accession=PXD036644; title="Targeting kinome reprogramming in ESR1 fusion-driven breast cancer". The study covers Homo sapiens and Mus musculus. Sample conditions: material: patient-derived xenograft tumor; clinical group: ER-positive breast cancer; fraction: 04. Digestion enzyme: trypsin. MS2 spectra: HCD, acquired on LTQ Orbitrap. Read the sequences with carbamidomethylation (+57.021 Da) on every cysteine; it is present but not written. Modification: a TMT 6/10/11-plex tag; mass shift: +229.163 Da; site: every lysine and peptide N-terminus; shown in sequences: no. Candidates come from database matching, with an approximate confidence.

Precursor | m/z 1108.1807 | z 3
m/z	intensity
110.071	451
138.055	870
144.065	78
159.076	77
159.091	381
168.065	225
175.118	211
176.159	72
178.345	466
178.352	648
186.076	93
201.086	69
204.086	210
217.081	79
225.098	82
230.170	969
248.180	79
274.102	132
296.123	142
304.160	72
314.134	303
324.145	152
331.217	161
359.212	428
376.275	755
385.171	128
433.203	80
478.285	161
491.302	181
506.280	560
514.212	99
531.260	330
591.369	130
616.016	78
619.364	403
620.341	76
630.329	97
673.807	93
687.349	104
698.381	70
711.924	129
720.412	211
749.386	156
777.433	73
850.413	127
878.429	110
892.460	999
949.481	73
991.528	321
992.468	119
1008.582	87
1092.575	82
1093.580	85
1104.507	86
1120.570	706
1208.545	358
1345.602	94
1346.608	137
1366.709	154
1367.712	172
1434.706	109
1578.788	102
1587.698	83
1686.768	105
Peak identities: 376.275 [y1 +K], 491.302 [y2 +D], 620.341 [y3 +E], 749.386 [y4 +E], 878.429 [y5 +E], 992.468 [y6 +N], 1208.545 [y8 +SE], 1345.602 [y9 +H], 359.212 [b1 +E], 506.280 [b2 +F], 619.364 [b3 +I], 720.412 [b4 +T], 777.433 [b5 +G], 892.460 [b6 +D], 991.528 [b7 +V], 1120.570 [b8 +E], 331.217 [a1], 478.285 [a2], 591.369 [a3], 1092.575 [a8], 159.076 [int TG], 201.086 [int AE], 217.081 [int TD], 225.098 [int HS], 274.102 [int TGD], 296.123 [int PTD-H2O], 314.134 [int PTD], 324.145 [int WH], 385.171 [int PTDA], 514.212 [int PTDAE], 110.071 [immonium H], 159.091 [immonium W], 230.170 [cleaved tag], 1093.580 [a8 isotope], 1346.608 [y9 isotope]
Proposed sequence: EFITGDVEPTDAESAWHSENEEEDK
Chance of being right: 99%
Modifications: only the fixed ones; Formula: C137[13C]8H214N32[15N]2O55; Theoretical neutral mass: 3321.5203 Da; Error: -0.0 ppm; Matched intensity: 65%; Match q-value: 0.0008; From protein: Nucleosome assembly protein 1-like 4 (Nap1l4, Q78ZA7); Residues the ladder does not order: P9-W16, S18-E19